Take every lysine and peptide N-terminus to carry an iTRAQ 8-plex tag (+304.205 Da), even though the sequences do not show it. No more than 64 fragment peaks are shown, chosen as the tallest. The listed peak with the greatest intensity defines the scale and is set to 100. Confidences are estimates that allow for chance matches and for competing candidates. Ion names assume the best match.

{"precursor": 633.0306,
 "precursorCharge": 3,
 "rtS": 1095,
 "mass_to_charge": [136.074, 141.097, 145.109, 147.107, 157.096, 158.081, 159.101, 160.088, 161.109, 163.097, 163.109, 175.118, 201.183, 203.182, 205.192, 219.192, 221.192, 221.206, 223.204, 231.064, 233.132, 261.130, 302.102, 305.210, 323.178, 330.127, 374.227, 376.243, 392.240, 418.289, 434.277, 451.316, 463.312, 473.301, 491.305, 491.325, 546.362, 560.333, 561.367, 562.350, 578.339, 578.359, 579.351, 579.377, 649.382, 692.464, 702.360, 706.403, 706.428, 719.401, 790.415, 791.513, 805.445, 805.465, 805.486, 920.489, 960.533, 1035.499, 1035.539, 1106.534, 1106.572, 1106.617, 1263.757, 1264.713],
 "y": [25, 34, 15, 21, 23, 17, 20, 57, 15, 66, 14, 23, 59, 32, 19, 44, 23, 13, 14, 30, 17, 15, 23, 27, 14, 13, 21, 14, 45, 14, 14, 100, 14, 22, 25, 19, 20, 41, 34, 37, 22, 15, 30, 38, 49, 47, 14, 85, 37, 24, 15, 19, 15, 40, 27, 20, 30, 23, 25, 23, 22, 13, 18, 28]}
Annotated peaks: 451.316 -> y1, 579.377 -> y2, 692.464 -> y3, 791.513 -> y4, 392.240 -> b1, 491.305 -> b2, 578.339 -> b3, 649.382 -> b4, 706.403 -> b5, 805.465 -> b6, 920.489 -> b7, 1035.539 -> b8, 1106.572 -> b9, 561.367 -> y2-H2O, 562.350 -> y2-NH3, 473.301 -> b2-H2O, 560.333 -> b3-H2O, 463.312 -> a2, 330.127 -> int(VDD), 305.210 -> tag ion
Interpretation: SVSAGVDDAVIQK (99%)
PTMs: only the fixed ones
Monoisotopic mass: 1896.0778 Da
Precursor mass error: -4.1 ppm
Explained intensity: 41%
Cleavages seen: 12 of 12
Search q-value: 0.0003
Species: Thermococcus eurythermalis

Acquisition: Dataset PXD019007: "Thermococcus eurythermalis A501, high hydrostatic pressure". The sample was prepared from Thermococcus eurythermalis. Sample details: strain: A501; material: cells; medium: Thermococcales rich medium; genome: CP008887-CP008888. Protein cleavage by trypsin. Instrument of acquisition: TripleTOF 5600.